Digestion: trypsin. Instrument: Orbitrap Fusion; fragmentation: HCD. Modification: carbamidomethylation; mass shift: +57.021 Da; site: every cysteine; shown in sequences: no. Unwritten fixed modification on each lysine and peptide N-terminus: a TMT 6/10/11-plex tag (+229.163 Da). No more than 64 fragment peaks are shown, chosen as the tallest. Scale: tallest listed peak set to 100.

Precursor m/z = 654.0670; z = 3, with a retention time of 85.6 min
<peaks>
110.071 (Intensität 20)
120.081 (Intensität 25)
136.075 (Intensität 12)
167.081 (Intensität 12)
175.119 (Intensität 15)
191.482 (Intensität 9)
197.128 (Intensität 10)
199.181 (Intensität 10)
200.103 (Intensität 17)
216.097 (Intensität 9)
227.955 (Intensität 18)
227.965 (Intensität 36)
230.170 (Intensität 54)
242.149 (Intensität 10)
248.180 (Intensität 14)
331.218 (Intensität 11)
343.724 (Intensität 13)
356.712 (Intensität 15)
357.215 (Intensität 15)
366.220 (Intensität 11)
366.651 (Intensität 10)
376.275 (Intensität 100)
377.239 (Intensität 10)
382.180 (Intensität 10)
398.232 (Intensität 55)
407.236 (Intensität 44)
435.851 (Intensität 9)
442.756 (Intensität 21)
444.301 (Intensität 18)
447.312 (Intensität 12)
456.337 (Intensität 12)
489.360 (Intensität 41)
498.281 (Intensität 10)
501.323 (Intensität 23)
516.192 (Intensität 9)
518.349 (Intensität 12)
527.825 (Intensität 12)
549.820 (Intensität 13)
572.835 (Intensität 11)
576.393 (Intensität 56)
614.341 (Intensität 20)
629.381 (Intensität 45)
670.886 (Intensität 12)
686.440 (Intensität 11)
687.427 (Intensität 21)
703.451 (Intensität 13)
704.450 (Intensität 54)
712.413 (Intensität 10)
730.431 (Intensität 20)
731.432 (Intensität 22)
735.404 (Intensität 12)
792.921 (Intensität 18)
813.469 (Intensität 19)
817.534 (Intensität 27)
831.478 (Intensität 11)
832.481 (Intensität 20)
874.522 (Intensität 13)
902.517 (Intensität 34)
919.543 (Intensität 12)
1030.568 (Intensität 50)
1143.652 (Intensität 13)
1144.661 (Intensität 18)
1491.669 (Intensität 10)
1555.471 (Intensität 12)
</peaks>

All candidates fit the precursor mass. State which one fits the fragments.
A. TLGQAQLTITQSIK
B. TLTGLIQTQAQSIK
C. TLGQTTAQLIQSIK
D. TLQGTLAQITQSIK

Answer: C

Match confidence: secure
Fragment annotation:
- 200.10: AQ internal
- 216.10: QS internal
- 230.17: tag ion
- 242.15: QL internal
- 331.22: b1
- 343.72: y4-H2O++
- 376.28: y1
- 444.30: b2
- 489.36: y2
- 501.32: b3
- 576.39: y3
- 629.38: b4
- 686.44: y4-H2O
- 687.43: y4-NH3
- 704.45: y4
- 712.41: b5-H2O
- 730.43: b5
- 813.47: b6-H2O
- 817.53: y5
- 831.48: b6
- 874.52: a7
- 902.52: b7
- 1030.57: b8
- 1143.65: b9
- 1144.66: b9 M+1